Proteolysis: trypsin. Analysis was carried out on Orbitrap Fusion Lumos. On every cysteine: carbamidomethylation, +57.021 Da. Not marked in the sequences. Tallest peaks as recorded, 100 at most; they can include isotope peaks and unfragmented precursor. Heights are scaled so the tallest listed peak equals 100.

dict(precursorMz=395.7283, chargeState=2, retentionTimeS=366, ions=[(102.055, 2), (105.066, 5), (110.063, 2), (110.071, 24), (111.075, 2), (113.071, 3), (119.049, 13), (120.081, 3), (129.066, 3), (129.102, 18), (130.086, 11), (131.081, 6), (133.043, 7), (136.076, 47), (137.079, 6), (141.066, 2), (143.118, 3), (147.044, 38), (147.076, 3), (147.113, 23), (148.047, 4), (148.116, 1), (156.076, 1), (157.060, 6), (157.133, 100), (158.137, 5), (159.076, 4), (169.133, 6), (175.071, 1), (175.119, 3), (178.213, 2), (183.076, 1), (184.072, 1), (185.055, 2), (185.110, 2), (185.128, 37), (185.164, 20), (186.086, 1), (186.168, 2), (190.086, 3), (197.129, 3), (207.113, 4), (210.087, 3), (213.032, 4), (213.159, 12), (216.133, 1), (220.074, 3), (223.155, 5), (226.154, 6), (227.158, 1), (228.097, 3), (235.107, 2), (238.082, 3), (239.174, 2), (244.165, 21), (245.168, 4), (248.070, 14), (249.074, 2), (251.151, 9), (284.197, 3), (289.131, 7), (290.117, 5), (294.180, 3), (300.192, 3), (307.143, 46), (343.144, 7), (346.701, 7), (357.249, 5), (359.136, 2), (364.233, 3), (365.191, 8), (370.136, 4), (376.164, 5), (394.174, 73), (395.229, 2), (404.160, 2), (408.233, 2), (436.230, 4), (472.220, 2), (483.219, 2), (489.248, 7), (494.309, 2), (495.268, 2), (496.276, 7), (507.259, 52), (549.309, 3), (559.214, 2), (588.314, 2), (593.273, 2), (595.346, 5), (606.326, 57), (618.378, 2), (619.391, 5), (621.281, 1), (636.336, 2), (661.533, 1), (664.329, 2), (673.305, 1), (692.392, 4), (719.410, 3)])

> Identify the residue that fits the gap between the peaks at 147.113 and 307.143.
A gap of 160.030 fits cysteine (C) with carbamidomethylation, residue mass 160.031.

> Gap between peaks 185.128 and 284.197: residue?
The residue mass of valine (V) is 99.068, which matches the gap of 99.069.

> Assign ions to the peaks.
{"147.113": "y1 +K", "307.143": "y2 +C", "507.259": "y4 +LS", "606.326": "y5 +V", "719.410": "y6 +L", "185.128": "b2 +AL", "284.197": "b3 +V", "129.102": "y1-H2O", "130.086": "y1-NH3", "289.131": "y2-H2O", "290.117": "y2-NH3", "376.164": "y3-H2O", "489.248": "y4-H2O", "588.314": "y5-H2O", "157.133": "a2", "185.164": "int LV-CO", "213.159": "int LV", "220.074": "int SC-CO", "248.070": "int SC", "300.192": "int VLS", "133.043": "Imm-C(cam)", "148.116": "y1 M+1", "158.137": "a2 M+1", "186.168": "int LV-CO M+1", "249.074": "int SC M+1"}

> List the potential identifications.
1. ALVLSCK (0.95)

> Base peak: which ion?
m/z 157.133 represents a2, namely the first 2 residues (AL), charge 1+, minus CO.

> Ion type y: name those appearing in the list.
y1, y2, y4, y5 and y6.

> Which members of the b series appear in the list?
b2 and b3.

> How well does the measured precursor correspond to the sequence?
With a calculated m/z of 395.7282, the error comes to +0.2 ppm.